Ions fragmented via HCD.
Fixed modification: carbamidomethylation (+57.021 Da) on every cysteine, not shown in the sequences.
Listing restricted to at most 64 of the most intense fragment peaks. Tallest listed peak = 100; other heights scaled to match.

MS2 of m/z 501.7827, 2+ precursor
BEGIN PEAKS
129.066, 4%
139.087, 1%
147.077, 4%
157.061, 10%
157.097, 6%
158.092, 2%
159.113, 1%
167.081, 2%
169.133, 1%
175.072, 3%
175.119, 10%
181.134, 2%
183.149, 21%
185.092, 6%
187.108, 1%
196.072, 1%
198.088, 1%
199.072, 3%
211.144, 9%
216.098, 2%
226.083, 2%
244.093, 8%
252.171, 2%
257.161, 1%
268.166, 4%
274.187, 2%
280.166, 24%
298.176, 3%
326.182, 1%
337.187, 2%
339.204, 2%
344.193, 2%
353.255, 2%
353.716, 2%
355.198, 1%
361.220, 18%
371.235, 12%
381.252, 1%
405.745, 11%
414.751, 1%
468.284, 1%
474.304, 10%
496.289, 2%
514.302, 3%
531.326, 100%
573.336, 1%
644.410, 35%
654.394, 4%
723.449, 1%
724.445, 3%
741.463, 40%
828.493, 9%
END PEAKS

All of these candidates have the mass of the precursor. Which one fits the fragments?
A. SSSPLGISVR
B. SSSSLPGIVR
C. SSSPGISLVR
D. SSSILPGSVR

Option A: SSSPLGISVR. b and y ions that find a matching peak: 11 for A, 7 for B, 9 for C and 8 for D.

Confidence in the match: near certain, 99%
Ions assigned: a2 147.077 | b2-H2O 157.061 | internal SP-CO 157.097 | y1-NH3 158.092 | internal SV-CO 159.113 | internal SP-H2O 167.081 | b2 175.072 | y1 175.119 | internal PL-CO 183.149 | internal SP 185.092 | internal SV 187.108 | internal PL 211.144 | b3-H2O 244.093 | y2-NH3 257.161 | internal PLG 268.166 | y2 274.187 | internal SPL-H2O 280.166 | internal SPL 298.176 | y3-NH3 344.193 | internal SPLG 355.198 | y3 361.220 | y7²⁺ 371.235 | internal PLGI 381.252 | y8-H2O²⁺ 405.745 | y8²⁺ 414.751 | internal PLGIS 468.284 | y4 474.304 | y5-NH3 514.302 | y5 531.326 | y6 644.410 | y7-H2O 723.449 | y7 741.463 | y8 828.493